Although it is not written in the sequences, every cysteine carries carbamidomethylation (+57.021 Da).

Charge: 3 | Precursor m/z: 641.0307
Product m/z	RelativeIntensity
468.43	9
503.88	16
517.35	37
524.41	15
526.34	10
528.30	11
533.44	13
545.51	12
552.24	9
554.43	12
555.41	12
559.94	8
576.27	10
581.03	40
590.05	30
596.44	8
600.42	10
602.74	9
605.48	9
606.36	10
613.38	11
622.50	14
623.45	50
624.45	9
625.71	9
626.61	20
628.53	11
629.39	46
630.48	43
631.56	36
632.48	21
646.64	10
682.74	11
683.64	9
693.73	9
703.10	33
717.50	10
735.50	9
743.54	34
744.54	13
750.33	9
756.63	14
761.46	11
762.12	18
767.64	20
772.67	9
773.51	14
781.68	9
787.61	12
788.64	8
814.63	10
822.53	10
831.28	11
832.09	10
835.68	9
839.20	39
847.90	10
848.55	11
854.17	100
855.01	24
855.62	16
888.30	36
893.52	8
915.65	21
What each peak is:
ion	m/z
y4	517.35
y6	743.54
y7	814.63
y8	915.65
b7	822.53
b8²⁺	468.43
b9²⁺	503.88
b10²⁺	554.43
b11²⁺	590.05
b12²⁺	646.64
b13²⁺	703.10
b14²⁺	767.64
b16²⁺	888.30
b11-H2O²⁺	581.03
y6+i	744.54
Peptide: LIDQHTNIATALLEQIK
Conf.: 0.99
Formula: C85H145N23O27; Calculated monoisotopic mass: 1920.0680 Da; Matched intensity: 29%; Precursor neutral mass: 1920.070 Da

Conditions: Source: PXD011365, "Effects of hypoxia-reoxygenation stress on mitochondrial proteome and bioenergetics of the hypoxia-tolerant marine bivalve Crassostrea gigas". Organism(s): Magallana gigas. Proteins were cut into peptides with trypsin. The method of fragmentation was CID. Fragment tolerance: 0.5 m/z.